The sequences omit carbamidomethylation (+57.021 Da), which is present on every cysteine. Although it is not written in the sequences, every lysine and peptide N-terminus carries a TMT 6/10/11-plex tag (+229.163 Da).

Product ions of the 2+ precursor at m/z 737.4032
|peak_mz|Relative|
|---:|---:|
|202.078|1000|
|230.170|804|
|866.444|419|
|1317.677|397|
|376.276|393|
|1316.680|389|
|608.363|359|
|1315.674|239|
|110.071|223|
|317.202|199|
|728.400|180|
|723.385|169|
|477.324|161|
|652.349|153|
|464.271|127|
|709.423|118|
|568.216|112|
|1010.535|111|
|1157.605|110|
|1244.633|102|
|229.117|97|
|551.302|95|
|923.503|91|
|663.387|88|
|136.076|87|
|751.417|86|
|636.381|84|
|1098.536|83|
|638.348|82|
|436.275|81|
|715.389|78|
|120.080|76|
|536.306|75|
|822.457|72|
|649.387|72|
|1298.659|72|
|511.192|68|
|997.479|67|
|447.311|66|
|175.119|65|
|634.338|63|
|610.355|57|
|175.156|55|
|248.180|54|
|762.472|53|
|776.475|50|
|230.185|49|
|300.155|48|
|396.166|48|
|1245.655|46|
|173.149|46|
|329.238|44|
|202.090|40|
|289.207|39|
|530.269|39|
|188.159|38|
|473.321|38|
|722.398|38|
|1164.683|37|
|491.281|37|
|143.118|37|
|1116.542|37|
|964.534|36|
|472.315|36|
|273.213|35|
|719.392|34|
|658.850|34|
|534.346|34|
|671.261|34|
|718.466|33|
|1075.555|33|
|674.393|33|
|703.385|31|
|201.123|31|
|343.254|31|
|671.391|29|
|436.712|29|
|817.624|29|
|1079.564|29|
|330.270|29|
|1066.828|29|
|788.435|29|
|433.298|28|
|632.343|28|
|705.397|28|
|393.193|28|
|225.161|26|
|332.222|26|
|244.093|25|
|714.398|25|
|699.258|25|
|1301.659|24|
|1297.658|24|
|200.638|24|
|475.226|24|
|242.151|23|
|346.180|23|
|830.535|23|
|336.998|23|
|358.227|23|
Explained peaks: [(120.08, "imm F"), (230.17, "intact tag"), (289.21, "a1"), (317.20, "b1"), (376.28, "y1"), (436.28, "a2"), (464.27, "b2"), (477.32, "y2"), (551.30, "b3"), (608.36, "y3"), (634.34, "b4-H2O"), (652.35, "b4"), (723.39, "y4"), (728.40, "prec-H2O++"), (751.42, "b5"), (822.46, "y5"), (866.44, "b6"), (923.50, "y6"), (997.48, "b7"), (1010.54, "y7"), (1098.54, "b8"), (1157.61, "y8")]
Candidate peptides:
1. SFSTVDMTK [99%]
Error: -2.2 ppm
Bonds covered: 8 of 8
Cleavage: one end was not made by the enzyme
Residues the ladder does not order: none

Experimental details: Sample species: Chryseobacterium sp. P567. The sample: strain: WX1; material: cells; time: 24 h; medium: doxycycline degradation medium. The peptides result from digestion with trypsin. MS/MS on Orbitrap Exploris 480, fragmentation by HCD.